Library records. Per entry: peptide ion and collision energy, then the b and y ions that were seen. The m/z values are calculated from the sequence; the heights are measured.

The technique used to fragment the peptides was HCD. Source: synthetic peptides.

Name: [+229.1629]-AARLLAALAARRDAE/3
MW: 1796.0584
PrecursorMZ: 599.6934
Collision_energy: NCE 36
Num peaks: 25
148.060 45 y1
219.098 15 y2
264.676 100 b3++
301.207 45 b1
321.218 10 b4++
323.667 15 y5++
359.186 15 y6++
372.244 20 b2
377.760 25 b5++
394.704 15 y7++
413.279 45 b6++
448.798 60 b7++
486.765 15 y9++
490.226 65 y4
505.340 75 b8++
528.346 40 b3
540.858 85 b9++
576.377 50 b10++
635.367 50 y12++
654.427 95 b11++
717.364 15 y6
748.936 25 y14++
788.401 15 y7
896.588 10 b7
1043.559 15 y10

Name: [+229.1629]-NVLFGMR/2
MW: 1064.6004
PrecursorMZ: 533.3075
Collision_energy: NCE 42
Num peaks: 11
175.119 96 y1
306.159 7 y2
344.213 70 b1
363.181 13 y3
443.282 100 b2
510.249 16 y4
556.366 82 b3
623.333 15 y5
703.434 25 b4
722.402 13 y6
760.456 36 b5

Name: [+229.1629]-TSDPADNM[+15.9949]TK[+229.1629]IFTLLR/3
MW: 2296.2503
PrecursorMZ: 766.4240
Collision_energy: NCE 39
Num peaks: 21
175.119 33 y1
288.203 4 y2
331.218 12 b1
401.287 6 y3
418.250 9 b2
502.335 5 y4
533.277 100 b3
560.376 27 y7++
610.900 5 y8++
630.330 3 b4
649.403 8 y5
701.367 6 b5
741.439 1 y10++
762.487 6 y6
768.392 1 b10++
816.394 23 b6
882.998 1 y13++
930.437 6 b7
940.511 1 y14++
1119.745 3 y7
1220.793 3 y8

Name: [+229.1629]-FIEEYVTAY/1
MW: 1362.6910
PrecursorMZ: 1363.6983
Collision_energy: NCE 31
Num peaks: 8
377.239 29 b1
490.323 23 b2
619.365 37 b3
748.408 92 b4
911.471 100 b5
1010.540 56 b6
1111.587 26 b7
1182.624 9 b8

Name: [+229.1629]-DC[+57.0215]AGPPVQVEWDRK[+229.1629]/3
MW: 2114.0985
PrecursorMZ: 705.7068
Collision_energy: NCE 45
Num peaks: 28
266.692 12 y2++
324.206 1 y3++
345.197 23 b1
376.276 28 y1
417.245 4 y4++
505.228 32 b2
532.377 12 y2
576.265 19 b3
595.330 2 y7++
633.286 100 b4
647.404 2 y3
693.391 4 y9++
730.339 12 b5
741.917 5 y10++
770.428 2 y11++
827.392 2 b6
833.483 5 y4
926.460 9 b7
962.526 4 y5
1054.519 4 b8
1061.594 3 y6
1153.587 2 b9
1189.653 4 y7
1282.630 1 b10
1288.721 3 y8
1385.774 8 y9
1482.827 2 y10
1539.848 2 y11

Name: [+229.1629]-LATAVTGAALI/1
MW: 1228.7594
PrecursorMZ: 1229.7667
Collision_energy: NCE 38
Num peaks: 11
245.186 1 y2
343.254 47 b1
414.291 49 b2
515.339 72 b3
586.376 100 b4
685.445 50 b5
786.492 20 b6
843.514 27 b7
914.551 25 b8
985.588 14 b9
1098.672 2 b10

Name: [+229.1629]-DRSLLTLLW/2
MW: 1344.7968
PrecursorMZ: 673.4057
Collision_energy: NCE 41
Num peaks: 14
205.097 69 y1
318.181 14 y2
345.197 11 b1
351.211 17 b4++
407.753 34 b5++
458.277 100 b6++
514.819 62 b7++
588.330 4 b3
701.414 16 b4
814.498 22 b5
915.546 82 b6
1001.614 48 y8
1028.630 53 b7
1141.714 6 b8

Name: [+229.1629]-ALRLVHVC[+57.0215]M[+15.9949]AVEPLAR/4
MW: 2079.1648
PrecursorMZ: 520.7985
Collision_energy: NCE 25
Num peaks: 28
175.119 6 y1
228.650 21 y4++
246.156 7 y2
293.171 1 y5++
342.706 2 y6++
359.240 4 y3
391.776 1 b5++
393.573 23 b8+++
442.584 73 b9+++
451.742 1 y8++
456.293 98 y4
460.306 18 b6++
466.263 100 b10+++
499.286 20 b11+++
509.840 17 b7++
531.757 5 y9++
542.300 28 b12+++
574.651 2 b13+++
581.291 2 y10++
585.336 78 y5
589.855 12 b8++
663.373 18 b9++
684.404 26 y6
698.891 64 b10++
748.426 22 b11++
755.441 14 y7
812.947 13 b12++
902.476 5 y8

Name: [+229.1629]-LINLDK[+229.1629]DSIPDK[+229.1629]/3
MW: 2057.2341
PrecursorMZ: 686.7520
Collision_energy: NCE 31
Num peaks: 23
343.254 27 b1
376.276 59 y1
456.338 15 b2
491.303 2 y2
570.381 7 b3
578.379 10 b6++
588.355 100 y3
630.882 95 y7++
635.892 88 b7++
679.408 46 b8++
683.465 2 b4
688.395 10 y8++
701.440 10 y4
735.950 85 b9++
744.937 7 y9++
784.477 2 b10++
788.472 41 y5
798.492 54 b5
801.959 24 y10++
841.990 59 b11++
858.501 37 y11++
903.498 7 y6
1470.893 5 b9

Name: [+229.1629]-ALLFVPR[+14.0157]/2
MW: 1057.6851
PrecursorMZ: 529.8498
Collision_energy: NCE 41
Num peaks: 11
189.135 54 y1
286.187 30 y2
301.207 74 b1
385.256 6 y3
414.291 64 b2
527.375 100 b3
532.324 11 y4
645.408 10 y5
674.444 60 b4
758.492 5 y6
773.512 9 b5

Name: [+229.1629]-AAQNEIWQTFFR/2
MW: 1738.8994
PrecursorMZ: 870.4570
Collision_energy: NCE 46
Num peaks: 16
175.119 54 y1
301.207 74 b1
322.187 12 y2
372.244 44 b2
469.256 10 y3
500.303 42 b3
570.303 8 y4
614.346 49 b4
698.362 11 y5
743.389 100 b5
884.441 8 y6
997.525 8 y7
1042.552 3 b7
1126.568 2 y8
1240.611 2 y9
1439.707 2 y11

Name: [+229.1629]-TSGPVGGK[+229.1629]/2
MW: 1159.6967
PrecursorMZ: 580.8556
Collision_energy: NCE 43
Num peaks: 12
331.218 66 b1
376.276 88 y1
418.250 50 b2
433.297 36 y2
475.271 53 b3
490.319 100 y3
572.324 15 b4
671.393 25 b5
686.440 26 y5
728.414 12 b6
743.461 34 y6
830.493 34 y7

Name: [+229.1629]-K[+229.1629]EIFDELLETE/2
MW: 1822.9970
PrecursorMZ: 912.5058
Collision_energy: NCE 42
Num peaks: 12
148.060 12 y1
249.108 11 y2
546.329 100 b5++
587.428 5 b1
610.850 59 b6++
667.392 10 b7++
716.471 6 b2
829.555 3 b3
976.623 1 b4
1091.650 10 b5
1220.693 6 b6
1333.777 1 b7

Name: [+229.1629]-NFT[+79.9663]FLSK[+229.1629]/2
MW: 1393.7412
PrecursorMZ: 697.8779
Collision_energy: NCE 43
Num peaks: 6
344.213 100 b1
376.276 42 y1
463.308 79 y2
491.282 29 b2
576.392 35 y3
723.460 29 y4